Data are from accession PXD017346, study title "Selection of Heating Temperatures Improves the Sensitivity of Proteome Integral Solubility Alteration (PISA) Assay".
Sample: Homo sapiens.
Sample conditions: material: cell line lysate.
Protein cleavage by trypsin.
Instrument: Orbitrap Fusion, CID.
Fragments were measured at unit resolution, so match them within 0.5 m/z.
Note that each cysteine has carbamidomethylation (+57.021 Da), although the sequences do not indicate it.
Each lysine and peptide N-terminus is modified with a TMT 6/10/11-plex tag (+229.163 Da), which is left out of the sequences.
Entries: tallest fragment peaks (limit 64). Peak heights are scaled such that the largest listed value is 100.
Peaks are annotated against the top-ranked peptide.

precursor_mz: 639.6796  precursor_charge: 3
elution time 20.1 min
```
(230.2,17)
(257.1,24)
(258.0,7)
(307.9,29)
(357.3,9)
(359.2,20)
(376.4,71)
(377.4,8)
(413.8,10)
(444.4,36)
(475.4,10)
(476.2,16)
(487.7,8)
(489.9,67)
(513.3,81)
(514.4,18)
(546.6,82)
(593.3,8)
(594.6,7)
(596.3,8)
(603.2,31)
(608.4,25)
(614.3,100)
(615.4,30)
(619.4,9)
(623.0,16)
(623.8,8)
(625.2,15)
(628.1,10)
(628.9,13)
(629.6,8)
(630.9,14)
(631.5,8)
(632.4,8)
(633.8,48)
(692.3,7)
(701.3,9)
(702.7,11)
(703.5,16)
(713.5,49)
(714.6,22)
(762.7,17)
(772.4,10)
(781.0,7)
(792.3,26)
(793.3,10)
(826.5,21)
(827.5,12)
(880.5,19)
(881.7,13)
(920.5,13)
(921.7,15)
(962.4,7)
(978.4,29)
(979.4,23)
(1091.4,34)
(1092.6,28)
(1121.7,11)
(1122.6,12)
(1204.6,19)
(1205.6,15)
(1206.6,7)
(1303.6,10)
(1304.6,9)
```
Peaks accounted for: 376.4 y1 | 513.3 y2 | 257.1 y2++ | 614.3 y3 | 713.5 y4 | 357.3 y4++ | 826.5 y5 | 413.8 y5++ | 792.3 b4 | 978.4 b5 | 489.9 b5++ | 1091.4 b6 | 546.6 b6++ | 1204.6 b7 | 603.2 b7++ | 1303.6 b8 | 596.3 y3-H2O | 444.4 a2 | 633.8 parent-H2O+++ | 377.4 y1 M+1 | 514.4 y2 M+1 | 615.4 y3 M+1 | 714.6 y4 M+1 | 793.3 b4 M+1 | 827.5 y5 M+1 | 979.4 b5 M+1 | 1092.6 b6 M+1 | 1205.6 b7 M+1 | 1304.6 b8 M+1
Peptide matches: {"QNCCWLLVTHK": 0.99}
Modifications: only the fixed ones
Elemental formula: C79[13C]8H139N21[15N]2O21S2
Monoisotopic mass: 1916.0166 Da
Explained intensity: 69%
Bonds covered: 7 of 10
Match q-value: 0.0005
Protein: tRNA wybutosine-synthesizing protein 3 homolog (TYW3, Q6IPR3)
Measured neutral mass: 1916.017 Da